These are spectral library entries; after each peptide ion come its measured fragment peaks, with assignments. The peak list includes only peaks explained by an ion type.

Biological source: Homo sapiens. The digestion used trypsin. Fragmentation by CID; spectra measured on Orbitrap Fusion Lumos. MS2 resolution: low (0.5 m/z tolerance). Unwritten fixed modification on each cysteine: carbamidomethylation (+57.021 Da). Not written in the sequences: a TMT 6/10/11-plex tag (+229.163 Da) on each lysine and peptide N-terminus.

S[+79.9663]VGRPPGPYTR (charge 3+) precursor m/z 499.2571
175.1, 4% = y1
306.3, 33% = b4-H3PO4²⁺
394.3, 26% = y7²⁺
397.3, 6% = b1
398.5, 9% = b2-H3PO4
431.8, 3% = b7-H3PO4²⁺
439.2, 3% = y3
472.7, 100% = y8²⁺
481.2, 13% = b7²⁺
493.2, 8% = parent-H2O³⁺
550.4, 15% = y10²⁺
553.3, 3% = b3
561.8, 6% = b9-H3PO4²⁺
593.3, 4% = y5
690.3, 6% = y6
787.3, 53% = y7
788.5, 10% = y7 isotope
Confidence in the match: 0.99